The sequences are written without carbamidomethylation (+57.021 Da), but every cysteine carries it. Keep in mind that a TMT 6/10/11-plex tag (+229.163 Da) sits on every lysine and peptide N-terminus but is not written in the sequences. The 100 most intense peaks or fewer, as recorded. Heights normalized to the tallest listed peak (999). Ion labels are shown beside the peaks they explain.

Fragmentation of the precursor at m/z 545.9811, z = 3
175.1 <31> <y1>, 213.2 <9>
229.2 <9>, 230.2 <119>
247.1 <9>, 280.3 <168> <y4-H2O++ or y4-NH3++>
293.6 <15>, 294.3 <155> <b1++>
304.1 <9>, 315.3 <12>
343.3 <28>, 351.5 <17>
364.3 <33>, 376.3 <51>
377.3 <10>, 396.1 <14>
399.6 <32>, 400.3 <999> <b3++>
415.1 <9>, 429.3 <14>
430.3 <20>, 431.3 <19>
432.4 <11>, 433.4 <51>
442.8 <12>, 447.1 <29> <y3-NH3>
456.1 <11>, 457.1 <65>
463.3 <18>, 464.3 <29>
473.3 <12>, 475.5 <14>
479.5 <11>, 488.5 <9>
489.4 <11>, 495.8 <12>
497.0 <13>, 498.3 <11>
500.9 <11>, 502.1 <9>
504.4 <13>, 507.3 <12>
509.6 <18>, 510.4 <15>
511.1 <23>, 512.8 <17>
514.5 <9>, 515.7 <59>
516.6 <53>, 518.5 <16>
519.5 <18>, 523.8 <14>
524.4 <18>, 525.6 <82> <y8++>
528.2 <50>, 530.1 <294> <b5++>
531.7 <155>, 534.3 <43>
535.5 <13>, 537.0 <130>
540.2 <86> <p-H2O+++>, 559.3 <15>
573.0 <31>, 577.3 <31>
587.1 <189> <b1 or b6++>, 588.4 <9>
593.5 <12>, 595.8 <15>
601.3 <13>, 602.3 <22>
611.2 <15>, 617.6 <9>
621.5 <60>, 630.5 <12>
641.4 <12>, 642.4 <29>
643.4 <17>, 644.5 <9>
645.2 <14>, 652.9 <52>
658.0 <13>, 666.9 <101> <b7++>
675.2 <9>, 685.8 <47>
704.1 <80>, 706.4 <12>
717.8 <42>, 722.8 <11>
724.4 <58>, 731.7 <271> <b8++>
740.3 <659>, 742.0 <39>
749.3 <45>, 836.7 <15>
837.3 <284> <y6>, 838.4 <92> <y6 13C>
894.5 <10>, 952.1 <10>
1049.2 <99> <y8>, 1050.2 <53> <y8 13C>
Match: KPDLFLCER - confident
PTMs: only the fixed ones
Molecular formula: C68[13C]8H124N16[15N]2O19S
Theoretical neutral mass: 1634.9220 Da
Precursor error: -0.3 ppm
Explained intensity: 51%
Bonds covered: 5 of 8
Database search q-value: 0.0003
Protein match: Importin-13 (IPO13, O94829)
Organism: Homo sapiens
Measured neutral mass: 1634.921 Da

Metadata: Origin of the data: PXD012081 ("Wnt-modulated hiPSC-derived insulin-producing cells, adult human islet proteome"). The sample analysed here came from Homo sapiens. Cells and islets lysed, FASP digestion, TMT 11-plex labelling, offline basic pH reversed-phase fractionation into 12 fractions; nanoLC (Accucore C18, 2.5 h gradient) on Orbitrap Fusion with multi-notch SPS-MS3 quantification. The sample: run type: fraction series; material: hiPSC-derived pancreatic endocrine cells and adult pancreatic islets (mixed in TMT pool); extract: basic pH reversed-phase peptide fraction. Proteins were proteolysed with trypsin. Peptides were fragmented with CID and the spectra were recorded on Orbitrap Fusion. Low-resolution MS/MS; allow 0.5 m/z on fragment masses.